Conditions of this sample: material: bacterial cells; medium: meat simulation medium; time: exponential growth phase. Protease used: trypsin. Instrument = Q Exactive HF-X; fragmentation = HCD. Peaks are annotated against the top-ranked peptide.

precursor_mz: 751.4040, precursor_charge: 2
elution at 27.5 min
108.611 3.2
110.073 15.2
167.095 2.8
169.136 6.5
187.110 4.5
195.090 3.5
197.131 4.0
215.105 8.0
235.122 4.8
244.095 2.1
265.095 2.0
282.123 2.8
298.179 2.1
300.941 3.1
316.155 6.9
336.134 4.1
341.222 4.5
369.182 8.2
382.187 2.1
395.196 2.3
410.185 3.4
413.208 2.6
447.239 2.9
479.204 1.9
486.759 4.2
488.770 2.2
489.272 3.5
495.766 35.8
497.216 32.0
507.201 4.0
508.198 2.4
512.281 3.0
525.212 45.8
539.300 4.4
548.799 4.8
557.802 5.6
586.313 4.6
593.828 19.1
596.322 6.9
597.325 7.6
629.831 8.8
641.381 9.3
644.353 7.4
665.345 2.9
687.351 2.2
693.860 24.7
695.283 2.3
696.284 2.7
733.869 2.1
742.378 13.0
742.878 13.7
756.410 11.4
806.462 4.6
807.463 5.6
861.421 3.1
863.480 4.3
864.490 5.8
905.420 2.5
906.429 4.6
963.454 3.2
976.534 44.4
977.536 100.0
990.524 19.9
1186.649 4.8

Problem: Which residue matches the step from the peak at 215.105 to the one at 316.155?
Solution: The gap comes to 101.050. The residue that fits is threonine (T), residue mass 101.048.

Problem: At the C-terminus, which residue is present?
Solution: K, lysine.

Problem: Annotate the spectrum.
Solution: y3 +PPK = 341.222, y6 +GSR = 641.381, y7 +N(deam) = 756.410, y8++ +H = 447.239, y9 +P = 990.524, y9++ = 495.766, y11 +PV = 1186.649, y11++ = 593.828, y12++ +T = 644.353, b2 +DV = 215.105, b3 +T = 316.155, b4 +P = 413.208, b5 +V = 512.281, b8 +PHN(deam) = 861.421, y9-H2O++ = 486.759, b4-H2O = 395.196, a2 = 187.110, internal VTP = 298.179, Imm-H = 110.073

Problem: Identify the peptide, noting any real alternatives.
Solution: DVTPVPHN(deam)GSRPPK (0.99)

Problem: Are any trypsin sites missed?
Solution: No.

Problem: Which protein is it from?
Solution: Small ribosomal subunit protein uS11 (rpsK, A0AB35G0P9, Leuconostoc gelidum), residues 111 to 124.